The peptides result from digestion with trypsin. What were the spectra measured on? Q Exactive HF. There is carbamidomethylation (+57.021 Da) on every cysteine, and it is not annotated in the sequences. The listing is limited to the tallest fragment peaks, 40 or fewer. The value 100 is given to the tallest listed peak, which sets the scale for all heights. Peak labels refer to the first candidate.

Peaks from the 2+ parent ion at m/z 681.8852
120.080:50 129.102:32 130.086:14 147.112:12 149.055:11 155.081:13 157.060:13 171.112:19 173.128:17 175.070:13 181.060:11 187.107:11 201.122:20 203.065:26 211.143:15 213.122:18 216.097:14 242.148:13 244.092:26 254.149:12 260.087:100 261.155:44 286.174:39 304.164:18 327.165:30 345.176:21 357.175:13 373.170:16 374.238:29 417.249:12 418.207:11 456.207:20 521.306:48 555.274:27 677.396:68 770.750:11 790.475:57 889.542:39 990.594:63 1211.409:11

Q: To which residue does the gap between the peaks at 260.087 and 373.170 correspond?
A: The peaks are 113.083 apart, matching leucine or isoleucine (L/I) with residue mass 113.084.

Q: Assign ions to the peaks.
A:
147.112	y1
261.155	y2
374.238	y3
521.306	y4
677.396	y6
790.475	y7
889.542	y8
990.594	y9
203.065	b2
260.087	b3
373.170	b4
129.102	y1-H2O
130.086	y1-NH3
456.207	b5-H2O
555.274	b6-H2O
175.070	a2
345.176	a4
171.112	int(GL)
173.128	int(TV-CO)
201.122	int(TV)
304.164	int(GVF)
417.249	int(IGVF)
120.080	immonium F

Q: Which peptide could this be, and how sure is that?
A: SDGLTVIGVFLNK (firm)

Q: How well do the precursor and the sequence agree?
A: The computed m/z is 681.8850; the error is therefore +0.3 ppm.

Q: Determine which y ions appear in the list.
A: y1, y2, y3, y4, y6, y7, y8 and y9.